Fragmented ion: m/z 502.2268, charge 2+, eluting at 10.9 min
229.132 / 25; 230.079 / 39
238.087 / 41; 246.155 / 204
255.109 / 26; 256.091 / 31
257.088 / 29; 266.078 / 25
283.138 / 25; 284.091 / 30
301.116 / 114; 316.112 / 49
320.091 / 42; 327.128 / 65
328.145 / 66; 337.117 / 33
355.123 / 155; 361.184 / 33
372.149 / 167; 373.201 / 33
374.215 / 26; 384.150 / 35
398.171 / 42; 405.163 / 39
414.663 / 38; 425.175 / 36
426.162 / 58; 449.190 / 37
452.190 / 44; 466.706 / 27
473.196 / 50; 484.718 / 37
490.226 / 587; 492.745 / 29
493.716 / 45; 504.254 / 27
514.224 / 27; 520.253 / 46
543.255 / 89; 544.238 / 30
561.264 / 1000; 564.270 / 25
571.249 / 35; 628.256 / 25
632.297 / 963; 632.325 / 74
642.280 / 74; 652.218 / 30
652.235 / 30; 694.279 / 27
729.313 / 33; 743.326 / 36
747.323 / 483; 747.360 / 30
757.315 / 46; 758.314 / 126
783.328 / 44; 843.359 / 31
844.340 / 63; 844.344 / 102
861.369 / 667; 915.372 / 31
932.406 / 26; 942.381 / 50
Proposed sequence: AANDAAEDAR 99%
Modified residues: none
Calculated mass: 1002.4367 Da
Mass error: +2.4 ppm
Explained intensity: 76%
Cleavages seen: 8 of 9
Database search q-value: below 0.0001
Protein match: Methyl-accepting chemotaxis protein (CCNA_02940, A0A0H3CDH7)
Protein positions: 192-201
Organism: Caulobacter vibrioides
Residues the ladder does not order: A9-R10
Peak assignments:
* 229.132 = a3
* 230.079 = int(ND)
* 246.155 = y2
* 301.116 = int(AND)
* 316.112 = int(AED)
* 355.123 = b4-17
* 361.184 = y3
* 372.149 = b4
* 425.175 = b5-18
* 426.162 = b5-17
* 466.706 = y9^2+
* 473.196 = y4-17
* 490.226 = y4
* 493.716 = prec-17^2+
* 514.224 = b6
* 543.255 = y5-18
* 544.238 = y5-17
* 561.264 = y5
* 632.297 = y6
* 729.313 = y7-18
* 747.323 = y7
* 843.359 = y8-18
* 844.344 = y8-17
* 861.369 = y8
* 915.372 = y9-17
* 932.406 = y9

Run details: The analysed material came from Caulobacter vibrioides NA1000. Conditions of this sample: strain: NA1000; material: whole cells. The proteins were cleaved with trypsin. Spectrometer: timsTOF Pro.